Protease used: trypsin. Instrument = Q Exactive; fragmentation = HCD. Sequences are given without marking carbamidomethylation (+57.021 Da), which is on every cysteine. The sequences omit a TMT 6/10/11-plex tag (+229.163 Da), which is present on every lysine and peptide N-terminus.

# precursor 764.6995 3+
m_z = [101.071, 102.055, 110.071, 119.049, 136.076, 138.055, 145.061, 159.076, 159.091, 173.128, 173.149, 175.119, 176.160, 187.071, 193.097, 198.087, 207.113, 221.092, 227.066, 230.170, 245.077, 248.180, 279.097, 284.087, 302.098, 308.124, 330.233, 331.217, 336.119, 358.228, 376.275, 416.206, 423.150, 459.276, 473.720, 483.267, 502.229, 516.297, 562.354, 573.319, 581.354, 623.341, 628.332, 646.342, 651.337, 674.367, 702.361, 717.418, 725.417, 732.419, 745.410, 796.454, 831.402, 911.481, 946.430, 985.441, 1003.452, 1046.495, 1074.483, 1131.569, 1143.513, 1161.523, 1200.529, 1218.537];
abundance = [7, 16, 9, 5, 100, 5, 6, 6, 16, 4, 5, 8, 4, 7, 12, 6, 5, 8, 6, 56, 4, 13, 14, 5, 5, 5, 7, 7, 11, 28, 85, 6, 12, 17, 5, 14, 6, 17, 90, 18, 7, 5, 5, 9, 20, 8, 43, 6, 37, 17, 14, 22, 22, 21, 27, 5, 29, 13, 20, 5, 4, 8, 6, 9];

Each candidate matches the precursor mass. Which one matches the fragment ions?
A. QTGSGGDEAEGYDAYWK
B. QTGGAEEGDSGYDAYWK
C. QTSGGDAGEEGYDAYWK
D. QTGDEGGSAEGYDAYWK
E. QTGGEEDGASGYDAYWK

Answer: E
The b and y ion matches total 11 for A, 13 for B, 10 for C, 12 for D and 17 for E.

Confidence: 0.99
Marked peaks: 136.076 [imm. Y], 562.354 [y2], 376.275 [y1], 230.170 [intact tag], 702.361 [b5], 725.417 [y3], 1003.452 [b8], 358.228 [b1], 946.430 [b7], 796.454 [y4], 831.402 [b6], 911.481 [y5], 1074.483 [b9], 573.319 [b4], 459.276 [b2], 516.297 [b3], 102.055 [imm. E], 159.091 [imm. W], 279.097 [internal-YD], 1046.495 [a9], 423.150 [internal-SGYD], 193.097 [internal-GY-CO], 336.119 [internal-GYD], 1218.537 [b11], 1161.523 [b10], 674.367 [a5], 221.092 [internal-GY], 101.071 [imm. Q], 187.071 [internal-GE], 330.233 [a1], 145.061 [internal-SG], 1200.529 [b11-H2O], 159.076 [internal-TG], 227.066 [internal-ED-H2O], 308.124 [internal-SGY], 284.087 [internal-EDG-H2O], 985.441 [b8-H2O], 1131.569 [y7], 302.098 [internal-EDG], 245.077 [internal-ED], 1143.513 [b10-H2O]